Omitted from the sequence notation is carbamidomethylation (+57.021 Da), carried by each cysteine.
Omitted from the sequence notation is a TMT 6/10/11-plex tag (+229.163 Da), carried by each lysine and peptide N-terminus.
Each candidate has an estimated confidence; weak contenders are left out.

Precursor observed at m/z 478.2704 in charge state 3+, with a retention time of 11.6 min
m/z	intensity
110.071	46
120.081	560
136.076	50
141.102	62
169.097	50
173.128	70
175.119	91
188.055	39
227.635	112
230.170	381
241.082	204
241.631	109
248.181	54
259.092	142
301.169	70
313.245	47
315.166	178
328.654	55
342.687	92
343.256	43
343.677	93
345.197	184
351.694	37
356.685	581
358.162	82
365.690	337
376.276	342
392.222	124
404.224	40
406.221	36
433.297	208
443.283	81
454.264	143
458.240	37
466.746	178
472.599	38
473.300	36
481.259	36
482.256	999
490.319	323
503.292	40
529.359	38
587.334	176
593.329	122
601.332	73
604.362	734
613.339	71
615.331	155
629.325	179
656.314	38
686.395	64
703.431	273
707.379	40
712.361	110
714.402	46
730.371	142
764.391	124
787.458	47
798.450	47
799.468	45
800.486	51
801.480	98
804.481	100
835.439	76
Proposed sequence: DHFTVNNK
Assignment confidence: firm
PTMs: only the fixed ones | Elemental formula: C58[13C]8H103N15[15N]2O18 | Calculated monoisotopic mass: 1431.7876 Da | Share of listed intensity explained: 66% | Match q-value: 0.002 | From protein: Fibrocystin-L (CHLRE_07g340450v5, A0A2K3DKH4) | Position in protein: 3092-3099 | Protein's organism: Chlamydomonas reinhardtii | Residues whose order the peaks leave open: none
Ion assignments: imm H at 110.071, imm F at 120.081, intact tag at 230.170, b2^2+ at 241.631, b3^2+ at 315.166, b1 at 345.197, b4-H2O^2+ at 356.685, b4^2+ at 365.690, y1 at 376.276, b5-H2O^2+ at 406.221, a2 at 454.264, precursor-NH3^3+ at 472.599, b2 at 482.256, y2 at 490.319, y3-NH3 at 587.334, a3 at 601.332, y3 at 604.362, b3 at 629.325, y4 at 703.431, b4-H2O at 712.361, b4 at 730.371, y5-NH3 at 787.458, y5 at 804.481

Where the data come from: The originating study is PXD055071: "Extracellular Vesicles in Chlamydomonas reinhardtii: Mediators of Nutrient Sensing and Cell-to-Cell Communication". Sample origin: Chlamydomonas reinhardtii. The sample: material: extracellular vesicles from culture medium. Proteolysis was carried out with trypsin. Peptides were fragmented with HCD and the spectra were recorded on Orbitrap Fusion.